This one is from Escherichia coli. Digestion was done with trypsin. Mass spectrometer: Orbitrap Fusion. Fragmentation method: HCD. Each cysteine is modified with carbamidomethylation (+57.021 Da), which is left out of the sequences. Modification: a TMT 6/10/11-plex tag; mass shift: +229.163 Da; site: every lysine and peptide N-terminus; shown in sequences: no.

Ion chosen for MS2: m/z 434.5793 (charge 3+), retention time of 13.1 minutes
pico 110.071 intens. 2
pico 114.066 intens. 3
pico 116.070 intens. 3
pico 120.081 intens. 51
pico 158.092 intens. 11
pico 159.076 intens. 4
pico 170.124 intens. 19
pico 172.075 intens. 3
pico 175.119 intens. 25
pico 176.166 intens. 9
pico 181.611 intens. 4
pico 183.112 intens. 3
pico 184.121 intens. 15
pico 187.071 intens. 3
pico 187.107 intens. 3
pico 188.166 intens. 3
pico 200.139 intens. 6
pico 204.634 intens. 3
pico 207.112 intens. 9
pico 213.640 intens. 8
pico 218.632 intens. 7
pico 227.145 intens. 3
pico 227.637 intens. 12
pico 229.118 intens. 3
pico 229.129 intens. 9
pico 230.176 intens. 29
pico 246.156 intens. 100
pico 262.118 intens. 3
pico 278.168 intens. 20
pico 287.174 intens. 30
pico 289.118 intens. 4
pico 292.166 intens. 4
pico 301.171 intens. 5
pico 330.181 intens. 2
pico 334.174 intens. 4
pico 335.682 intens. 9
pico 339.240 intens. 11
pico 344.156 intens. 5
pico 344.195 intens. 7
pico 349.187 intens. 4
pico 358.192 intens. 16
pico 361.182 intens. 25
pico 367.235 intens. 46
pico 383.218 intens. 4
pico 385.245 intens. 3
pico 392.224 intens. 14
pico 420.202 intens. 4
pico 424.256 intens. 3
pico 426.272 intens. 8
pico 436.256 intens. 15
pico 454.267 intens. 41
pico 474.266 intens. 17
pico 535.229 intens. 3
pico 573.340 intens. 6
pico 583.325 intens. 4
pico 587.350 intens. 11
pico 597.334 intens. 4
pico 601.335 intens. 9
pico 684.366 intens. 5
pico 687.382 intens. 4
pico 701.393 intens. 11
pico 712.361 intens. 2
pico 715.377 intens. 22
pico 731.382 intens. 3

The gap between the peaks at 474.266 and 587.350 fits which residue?
The observed gap, 113.084, agrees with the residue mass of leucine or isoleucine (L/I), 113.084.

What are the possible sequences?
  HSFNLLDAR - 0.99

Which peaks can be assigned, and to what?
110.07,immonium H
120.08,immonium F
158.09,y1-NH3
159.08,internal DA-CO
175.12,y1
184.12,b1^2
187.07,internal DA
218.63,b2-H2O^2
227.64,b2^2
229.12,internal LD
229.13,y2-NH3
246.16,y2
262.12,internal FN
292.17,b3-H2O^2
301.17,b3^2
339.24,a1
344.16,y3-NH3
349.19,b4-H2O^2
358.19,b4^2
361.18,y3
367.24,b1
426.27,a2
436.26,b2-H2O
454.27,b2
474.27,y4
573.34,a3
583.33,b3-H2O
587.35,y5
601.34,b3
684.37,y6-NH3
687.38,a4
701.39,y6
715.38,b4

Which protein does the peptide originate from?
Glycine--tRNA ligase alpha subunit (glyQ, P67026), residues 253 to 261.

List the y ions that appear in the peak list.
y1, y2, y3, y4, y5 and y6.